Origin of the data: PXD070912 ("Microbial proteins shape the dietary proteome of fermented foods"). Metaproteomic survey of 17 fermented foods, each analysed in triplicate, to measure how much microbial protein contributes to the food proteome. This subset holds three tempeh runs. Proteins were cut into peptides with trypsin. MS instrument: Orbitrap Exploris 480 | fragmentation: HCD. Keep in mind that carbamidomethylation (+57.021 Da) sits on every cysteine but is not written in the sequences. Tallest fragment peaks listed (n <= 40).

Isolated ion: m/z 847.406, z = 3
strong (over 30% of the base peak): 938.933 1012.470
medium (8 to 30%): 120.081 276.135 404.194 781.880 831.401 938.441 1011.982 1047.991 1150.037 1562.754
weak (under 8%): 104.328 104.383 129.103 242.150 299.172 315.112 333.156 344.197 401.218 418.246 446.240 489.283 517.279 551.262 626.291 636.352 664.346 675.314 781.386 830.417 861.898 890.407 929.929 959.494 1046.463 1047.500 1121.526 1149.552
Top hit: GAIGFAFPGCPETFEKPQ(deam)QQSSR
Conf.: 30%
Other possibilities: GAIGFAFPGCPETFEKPQQ(deam)QSSR (prob. 30%); GAIGFAFPGCPETFEKPQQQ(deam)SSR (prob. 30%)
Measured neutral mass: 2539.196 Da
Explained peaks (first sequence): 120.081 (Imm-F) | 242.150 (b3+) | 276.135 (internal GFA) | 299.172 (b4+) | 315.112 (internal PGC) | 418.246 (a5+) | 446.240 (b5+) | 489.283 (a6+) | 517.279 (b6+) | 636.352 (a7+) | 664.346 (b7+) | 781.880 (y13++) | 831.401 (y7+) | 861.898 (y14++) | 890.407 (y15++) | 929.929 (y16-H2O++) | 938.933 (y16++) | 959.494 (y8+) | 1012.470 (y17++) | 1047.991 (y18++) | 1121.526 (y19++) | 1150.037 (y20++) | 1562.754 (y13+)